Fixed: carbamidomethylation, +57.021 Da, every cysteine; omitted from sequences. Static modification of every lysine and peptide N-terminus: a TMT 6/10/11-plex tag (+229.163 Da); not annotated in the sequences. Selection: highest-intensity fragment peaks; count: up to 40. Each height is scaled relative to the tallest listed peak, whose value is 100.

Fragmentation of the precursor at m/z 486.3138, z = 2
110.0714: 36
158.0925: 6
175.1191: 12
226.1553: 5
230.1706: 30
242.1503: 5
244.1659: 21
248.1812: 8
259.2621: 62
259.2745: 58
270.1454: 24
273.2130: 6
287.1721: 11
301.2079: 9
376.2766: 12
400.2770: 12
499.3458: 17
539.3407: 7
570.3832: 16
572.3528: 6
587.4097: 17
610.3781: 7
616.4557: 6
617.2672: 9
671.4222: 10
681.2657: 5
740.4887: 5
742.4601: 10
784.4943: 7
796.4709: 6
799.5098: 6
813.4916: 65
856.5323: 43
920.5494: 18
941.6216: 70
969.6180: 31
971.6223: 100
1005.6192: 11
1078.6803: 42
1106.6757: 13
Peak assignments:
175.1191,y1
671.4222,y7
301.2079,b1
740.4887,b6
158.0925,y1-NH3
273.2130,a1
971.6223,precursor
230.1706,whole tag
Call: AGILGVGR (strong, 90%)
Monoisotopic mass: 970.6127 Da; Precursor error: +0.4 ppm; Explained intensity: 21%; Protein: Beta-ketoacyl-[acyl-carrier-protein] synthase III 1 (fabHA, O34746); Position in protein: 3-10; Organism: Bacillus subtilis; Residues whose order the peaks leave open: G2-V6

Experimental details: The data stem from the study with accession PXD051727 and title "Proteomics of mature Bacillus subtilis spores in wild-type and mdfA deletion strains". This sample is of Bacillus subtilis PY79 origin. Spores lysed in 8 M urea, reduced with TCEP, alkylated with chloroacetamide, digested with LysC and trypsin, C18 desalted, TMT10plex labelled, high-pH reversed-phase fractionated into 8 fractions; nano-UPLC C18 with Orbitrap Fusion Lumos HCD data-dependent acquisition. Proteolysis: trypsin.